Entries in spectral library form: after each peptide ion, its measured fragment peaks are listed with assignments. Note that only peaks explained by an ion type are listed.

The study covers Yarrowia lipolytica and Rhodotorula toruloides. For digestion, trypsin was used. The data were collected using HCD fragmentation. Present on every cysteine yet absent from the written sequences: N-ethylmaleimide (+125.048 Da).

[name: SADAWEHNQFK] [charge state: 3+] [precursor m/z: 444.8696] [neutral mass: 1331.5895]
MZ | Height | Ion
110.070 | 4 | immonium H
120.080 | 8 | immonium F
129.101 | 11 | y1-H2O
130.085 | 7 | y1-NH3
131.080 | 100 | a2
141.065 | 4 | b2-H2O
147.112 | 10 | y1
159.075 | 41 | b2
159.091 | 42 | immonium W
187.070 | 9 | AD internal
243.107 | 2 | NQ internal
252.108 | 4 | HN internal
274.102 | 7 | b3
288.132 | 2 | WE-CO internal
294.180 | 11 | y2
316.128 | 4 | WE internal
337.175 | 5 | y5²⁺
373.149 | 7 | DAW internal
380.167 | 3 | HNQ internal
392.690 | 5 | y6-H2O²⁺
401.692 | 3 | y6²⁺
405.212 | 3 | y3-NH3
422.240 | 4 | y3
486.220 | 16 | y7-NH3²⁺
494.735 | 28 | y7²⁺
519.257 | 3 | y4-NH3
527.234 | 3 | HNQF internal
530.253 | 33 | y8²⁺
536.282 | 18 | y4
578.761 | 8 | y9-H2O²⁺
579.254 | 8 | y9-NH3²⁺
587.766 | 82 | y9²⁺
614.281 | 3 | y10-H2O²⁺
623.286 | 27 | y10²⁺
673.340 | 34 | y5
784.369 | 7 | y6-H2O
785.362 | 3 | y6-NH3
802.382 | 39 | y6
971.439 | 2 | y7-NH3
988.461 | 14 | y7
ID confidence: 99%

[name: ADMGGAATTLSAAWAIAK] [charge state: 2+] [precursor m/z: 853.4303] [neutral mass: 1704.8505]
MZ | Height | Ion
218.148 | 20 | y2
246.089 | 8 | MGG internal
257.124 | 6 | GGAA internal
317.126 | 9 | MGGA internal
331.232 | 10 | y3
402.269 | 18 | y4
414.141 | 7 | b5-H2O
432.153 | 14 | b5
475.193 | 7 | a6
485.182 | 7 | b6-H2O
503.189 | 36 | b6
556.217 | 8 | b7-H2O
574.227 | 17 | b7
588.349 | 20 | y5
657.265 | 8 | b8-H2O
659.382 | 14 | y6
675.277 | 9 | b8
685.871 | 6 | y15-H2O²⁺
730.423 | 22 | y7
758.311 | 10 | b9-H2O
817.453 | 54 | y8
930.537 | 44 | y9
1031.585 | 61 | y10
1132.632 | 100 | y11
1185.655 | 9 | y12-H2O
1203.669 | 86 | y12
1274.706 | 21 | y13
1331.726 | 22 | y14
1388.750 | 26 | y15
ID confidence: 99%

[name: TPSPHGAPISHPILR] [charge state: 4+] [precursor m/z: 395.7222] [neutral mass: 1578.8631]
MZ | Height | Ion
110.071 | 54 | immonium H
157.096 | 8 | PS-CO internal
171.112 | 7 | a2
175.118 | 9 | y1
183.148 | 16 | PI-CO internal
185.091 | 6 | PS internal
195.087 | 4 | HG internal
197.103 | 5 | SH-CO internal
199.107 | 4 | b2
207.123 | 5 | PH-CO internal
211.143 | 6 | PI internal
225.097 | 4 | SH internal
235.118 | 10 | PH internal
249.673 | 33 | y4²⁺
266.124 | 6 | HGA internal
271.177 | 3 | y2-NH3
288.202 | 10 | y2
289.140 | 4 | b6²⁺
311.527 | 6 | y8³⁺
318.202 | 8 | y5²⁺
361.719 | 7 | y6²⁺
363.176 | 5 | PHGA internal
370.461 | 16 | y14⁴⁺
370.711 | 4 | y14⁴⁺ isotope
399.899 | 44 | y11³⁺
401.286 | 14 | y3
432.250 | 28 | y12³⁺
461.261 | 11 | y13³⁺
466.786 | 34 | y8²⁺
481.314 | 4 | y4-NH3
493.611 | 9 | y14³⁺
498.339 | 100 | y4
530.815 | 15 | y10²⁺
547.262 | 7 | PSPHGA internal
599.345 | 17 | y11²⁺
635.397 | 11 | y5
647.872 | 5 | y12²⁺
722.428 | 23 | y6
835.511 | 5 | y7
932.563 | 13 | y8
1060.622 | 6 | y10
ID confidence: 99%

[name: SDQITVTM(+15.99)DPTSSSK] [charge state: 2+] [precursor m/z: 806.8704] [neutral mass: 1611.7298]
MZ | Height | Ion
147.112 | 2 | y1
175.071 | 3 | a2
203.065 | 8 | b2
214.154 | 4 | QI-CO internal
234.144 | 5 | y2
242.150 | 2 | QI internal
244.092 | 4 | DQ internal
303.130 | 3 | a3
313.114 | 4 | b3-H2O
314.098 | 2 | b3-NH3
321.176 | 5 | y3
331.125 | 56 | b3
357.176 | 2 | DQI internal
408.207 | 3 | y4
416.214 | 8 | a4
427.186 | 2 | b4-NH3
444.209 | 15 | b4
485.214 | 2 | y9²⁺
527.246 | 11 | b5-H2O
528.226 | 2 | b5-NH3
545.256 | 11 | b5
588.302 | 2 | y6-H2O
606.310 | 34 | y6
626.315 | 13 | b6-H2O
644.322 | 4 | b6
696.839 | 5 | y13-H2O²⁺
721.336 | 13 | y7
797.872 | 3 | precursor-H2O²⁺
804.376 | 3 | y8-CH4SO
868.371 | 15 | y8
905.420 | 16 | y9-CH4SO
951.402 | 2 | y9-H2O
969.418 | 75 | y9
1004.493 | 10 | y10-CH4SO
1050.474 | 2 | y10-H2O
1068.488 | 38 | y10
1105.537 | 23 | y11-CH4SO
1151.522 | 3 | y11-H2O
1169.534 | 100 | y11
1218.621 | 5 | y12-CH4SO
1282.618 | 18 | y12
ID confidence: 99%